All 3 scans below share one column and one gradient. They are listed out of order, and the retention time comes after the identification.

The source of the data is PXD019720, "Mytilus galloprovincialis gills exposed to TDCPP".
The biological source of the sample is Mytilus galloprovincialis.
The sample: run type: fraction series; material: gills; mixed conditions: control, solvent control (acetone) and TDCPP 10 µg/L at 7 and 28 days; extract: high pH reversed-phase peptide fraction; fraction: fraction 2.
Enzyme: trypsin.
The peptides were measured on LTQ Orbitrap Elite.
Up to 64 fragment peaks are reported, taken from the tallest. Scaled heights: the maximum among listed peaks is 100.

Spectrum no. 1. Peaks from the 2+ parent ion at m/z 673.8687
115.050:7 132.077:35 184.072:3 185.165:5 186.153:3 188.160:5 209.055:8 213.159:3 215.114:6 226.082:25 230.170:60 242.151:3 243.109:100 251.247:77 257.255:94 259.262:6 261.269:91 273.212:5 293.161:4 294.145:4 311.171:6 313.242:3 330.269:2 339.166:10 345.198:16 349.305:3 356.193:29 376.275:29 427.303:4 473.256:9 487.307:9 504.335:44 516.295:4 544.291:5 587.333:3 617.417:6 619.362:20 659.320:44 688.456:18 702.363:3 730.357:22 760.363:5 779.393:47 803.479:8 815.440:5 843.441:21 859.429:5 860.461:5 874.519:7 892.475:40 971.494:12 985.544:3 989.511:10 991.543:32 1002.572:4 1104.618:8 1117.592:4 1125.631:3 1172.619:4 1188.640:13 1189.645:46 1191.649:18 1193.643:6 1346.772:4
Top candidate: NQIVIC[Carbamidomethyl]DQK[TMT6plex]
Probability correct: 99%
Close rivals: nothing close
Peak assignments: 243.109 [b2+]; 230.170 [whole tag]; 779.393 [y4+]; 504.335 [y2+]; 892.475 [y5+]; 991.543 [y6+]; 356.193 [b3+]; 376.275 [y1+]; 226.082 [b2-NH3+]; 619.362 [y3+]; 339.166 [b3-NH3+]; 487.307 [y2-NH3+]; 1104.618 [y7+]; 215.114 [a2+]
Retention time: 72.9 min

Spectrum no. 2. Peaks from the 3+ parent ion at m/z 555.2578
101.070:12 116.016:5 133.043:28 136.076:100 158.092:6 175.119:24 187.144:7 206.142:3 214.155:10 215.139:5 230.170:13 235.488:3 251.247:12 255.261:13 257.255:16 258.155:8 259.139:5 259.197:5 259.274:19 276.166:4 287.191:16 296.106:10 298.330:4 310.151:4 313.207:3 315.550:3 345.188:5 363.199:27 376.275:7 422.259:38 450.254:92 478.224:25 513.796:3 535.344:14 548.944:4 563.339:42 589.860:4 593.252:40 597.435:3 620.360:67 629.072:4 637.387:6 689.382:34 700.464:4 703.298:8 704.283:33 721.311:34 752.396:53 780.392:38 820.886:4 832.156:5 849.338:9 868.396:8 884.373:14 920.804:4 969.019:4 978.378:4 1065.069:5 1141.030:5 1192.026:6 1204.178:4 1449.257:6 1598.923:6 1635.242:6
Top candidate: [TMT6plex]-GYIGC[Carbamidomethyl]YQDDSTR
Probability correct: 99%
Close rivals: nothing close
Peak assignments: 136.076 [Y immonium]; 450.254 [b2+]; 620.360 [b4+]; 752.396 [a5+]; 563.339 [b3+]; 593.252 [y5+]; 422.259 [a2+]; 780.392 [b5+]; 721.311 [y6+]; 704.283 [y6-NH3+]; 133.043 [C(cam) immonium]; 363.199 [y3+]; 478.224 [y4+]; 175.119 [y1+]; 287.191 [b1+]; 884.373 [y7+]; 535.344 [a3+]; 230.170 [whole tag]; 101.070 [Q immonium]; 258.155 [y2-H2O+]; 703.298 [y6-H2O+]; 158.092 [y1-NH3+]; 259.139 [y2-NH3+]; 259.197 [a1+]; 345.188 [y3-H2O+]; 276.166 [y2+]
Retention time: 84.7 min

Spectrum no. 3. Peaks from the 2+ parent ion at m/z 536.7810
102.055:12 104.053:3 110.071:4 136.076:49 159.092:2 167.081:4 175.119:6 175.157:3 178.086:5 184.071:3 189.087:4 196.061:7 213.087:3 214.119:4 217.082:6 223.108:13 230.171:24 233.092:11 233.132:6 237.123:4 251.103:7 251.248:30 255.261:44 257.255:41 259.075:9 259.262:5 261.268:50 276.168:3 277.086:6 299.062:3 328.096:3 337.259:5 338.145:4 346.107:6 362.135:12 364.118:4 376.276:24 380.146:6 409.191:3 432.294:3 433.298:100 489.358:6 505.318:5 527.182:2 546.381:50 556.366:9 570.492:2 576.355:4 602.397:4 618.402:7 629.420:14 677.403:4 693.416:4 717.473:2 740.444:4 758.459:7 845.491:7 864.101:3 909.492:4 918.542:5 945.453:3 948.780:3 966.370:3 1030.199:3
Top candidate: YSEM[Oxidation]IGK[TMT6plex]
Probability correct: 99%
Close rivals: nothing close
Peak assignments: 433.298 [y2+]; 546.381 [y3+]; 136.076 [Y immonium]; 376.276 [y1+]; 230.171 [whole tag]; 629.420 [y4-CH4SO+]; 223.108 [a2+]; 102.055 [E immonium]; 362.135 [b3-H2O+]; 233.092 [b2-H2O+]; 259.075 [internal EM[Oxidation]-H2O]; 251.103 [b2+]; 758.459 [y5-CH4SO+]; 845.491 [y6-CH4SO+]; 380.146 [b3+]; 217.082 [internal SE]; 346.107 [internal SEM[Oxidation]-H2O]; 277.086 [internal EM[Oxidation]]; 364.118 [internal SEM[Oxidation]]; 693.416 [y4+]; 909.492 [y6+]; 189.087 [internal SE-CO]; 104.053 [M immonium]; 527.182 [b4+]
Retention time: 54.6 min